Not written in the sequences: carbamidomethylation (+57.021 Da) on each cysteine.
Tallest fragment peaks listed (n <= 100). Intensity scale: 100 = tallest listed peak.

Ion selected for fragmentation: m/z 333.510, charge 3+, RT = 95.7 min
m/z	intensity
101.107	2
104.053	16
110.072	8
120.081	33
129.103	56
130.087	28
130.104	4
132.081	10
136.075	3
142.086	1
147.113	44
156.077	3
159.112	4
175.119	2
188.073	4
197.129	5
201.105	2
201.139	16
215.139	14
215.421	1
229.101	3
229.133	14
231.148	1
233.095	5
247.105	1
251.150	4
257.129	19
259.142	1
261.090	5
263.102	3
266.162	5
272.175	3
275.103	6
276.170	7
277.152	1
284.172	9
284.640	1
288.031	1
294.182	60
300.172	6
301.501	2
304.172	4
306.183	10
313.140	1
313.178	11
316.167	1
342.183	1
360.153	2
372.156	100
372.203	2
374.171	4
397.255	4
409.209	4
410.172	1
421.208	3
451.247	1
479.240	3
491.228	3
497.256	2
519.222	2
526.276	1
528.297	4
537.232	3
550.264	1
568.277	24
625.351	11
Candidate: MELPMIHK
Conf.: firm
Mods: none
Calculated monoisotopic mass: 997.5089 Da
Matched intensity: 36%
Bonds covered: 6 of 7
From protein: AT-rich interaction domain 1A (ARID1A, A0A8V0YQD7)
Residues: 1855-1862
Protein's organism: Gallus gallus
Measured neutral mass: 997.508 Da
Order taken from the database: M1-E2
Assignments: {"y1": 147.113, "y2": 284.172, "y3": 397.255, "y4": 528.297, "y5": 625.351, "y5^2+": 313.178, "b2": 261.090, "b3": 374.171, "y1-H2O": 129.103, "y1-NH3": 130.087, "y2-H2O": 266.162, "a2": 233.095, "internal LPM": 342.183, "internal PMIH": 479.240, "imm K": 101.107, "imm M": 104.053, "imm H": 110.072, "y1-H2O isotope": 130.104}

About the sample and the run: Sample conditions: organism: Gallus gallus; fraction: high-pH fraction 7. Proteins were proteolysed with trypsin. Measured on Q Exactive (HCD).